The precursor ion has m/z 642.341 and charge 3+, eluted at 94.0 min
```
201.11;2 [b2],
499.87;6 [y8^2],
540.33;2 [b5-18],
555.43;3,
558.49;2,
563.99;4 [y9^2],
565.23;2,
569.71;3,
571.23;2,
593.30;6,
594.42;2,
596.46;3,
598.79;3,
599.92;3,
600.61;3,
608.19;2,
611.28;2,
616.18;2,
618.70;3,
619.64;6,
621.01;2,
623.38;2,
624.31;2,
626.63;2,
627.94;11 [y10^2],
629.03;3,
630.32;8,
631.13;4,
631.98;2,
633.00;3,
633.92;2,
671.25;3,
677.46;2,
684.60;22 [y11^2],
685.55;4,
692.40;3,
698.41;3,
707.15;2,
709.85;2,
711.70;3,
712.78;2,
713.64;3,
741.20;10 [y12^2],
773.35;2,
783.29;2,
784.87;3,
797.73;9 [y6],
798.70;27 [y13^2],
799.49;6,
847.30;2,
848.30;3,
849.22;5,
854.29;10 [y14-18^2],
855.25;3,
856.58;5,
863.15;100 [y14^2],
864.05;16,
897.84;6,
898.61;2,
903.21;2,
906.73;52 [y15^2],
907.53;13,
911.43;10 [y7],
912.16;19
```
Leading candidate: LSEDLLQQSNFDIFKK
Match confidence: 99%
Runners-up: none
Formula: C87H137N21O28
Calculated mass: 1923.9942 Da
Explained intensity: 58%

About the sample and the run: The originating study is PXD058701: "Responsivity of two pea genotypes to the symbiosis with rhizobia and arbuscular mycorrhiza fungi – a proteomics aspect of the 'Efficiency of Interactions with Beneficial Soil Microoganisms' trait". Sample organism: Lathyrus oleraceus. Sample details: strain: k-3358 (low responsive); material: root; treatment: non-inoculated control; time: 4 weeks growth; medium: non-sterile soil. Digestion: trypsin. Instrument: LTQ Orbitrap, CID. Low-resolution MS/MS; allow 0.5 m/z on fragment masses.